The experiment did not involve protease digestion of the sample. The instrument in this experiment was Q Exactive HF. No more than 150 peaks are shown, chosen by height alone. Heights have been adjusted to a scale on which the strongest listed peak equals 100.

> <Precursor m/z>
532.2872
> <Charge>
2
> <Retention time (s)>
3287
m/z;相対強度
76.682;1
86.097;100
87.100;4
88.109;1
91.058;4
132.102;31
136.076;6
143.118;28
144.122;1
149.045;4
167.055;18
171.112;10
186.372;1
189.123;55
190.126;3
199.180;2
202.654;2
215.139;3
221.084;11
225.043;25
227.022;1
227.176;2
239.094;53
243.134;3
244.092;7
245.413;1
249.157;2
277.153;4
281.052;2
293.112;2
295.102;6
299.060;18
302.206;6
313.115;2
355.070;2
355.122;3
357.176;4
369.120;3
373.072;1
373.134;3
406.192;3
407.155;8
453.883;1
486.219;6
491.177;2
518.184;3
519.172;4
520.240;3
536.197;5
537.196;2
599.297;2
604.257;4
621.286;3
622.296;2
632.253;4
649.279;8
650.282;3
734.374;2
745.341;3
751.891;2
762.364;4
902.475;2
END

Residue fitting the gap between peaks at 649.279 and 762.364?
Gap 113.085: leucine or isoleucine (L/I), residue mass 113.084.

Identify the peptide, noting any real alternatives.
IENEYIIGL, very likely, 90%; or ENEYIIGLL, long shot, 5%
More than one sequence is compatible with the scan.

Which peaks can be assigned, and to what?
y(1) = 132.102, y(2) = 189.123, y(3) = 302.206, b(2) = 243.134, b(3) = 357.176, b(4) = 486.219, b(5) = 649.279, b(6) = 762.364, y(2)-H2O = 171.112, b(5)-NH3 = 632.253, b(6)-NH3 = 745.341, a(2) = 215.139, a(5) = 621.286, a(6) = 734.374, internal II-CO = 199.180, internal II = 227.176, internal EN = 244.092, internal YI-CO = 249.157, internal YI = 277.153, internal EY = 293.112, internal ENE-H2O = 355.122, internal ENE = 373.134, internal NEY = 407.155, internal NEYI = 520.240, internal ENEY = 536.197, Imm-L/I = 86.097, Imm-Y = 136.076, Imm-L/I M+1 = 87.100, y(2) M+1 = 190.126, internal ENEY M+1 = 537.196, b(5) M+1 = 650.282

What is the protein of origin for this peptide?
F-box/LRR-repeat protein 5 (FBXL5, Q9UKA1), residues 60 to 68.

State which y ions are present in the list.
y1, y2 and y3.

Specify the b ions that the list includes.
b2, b3, b4, b5 and b6.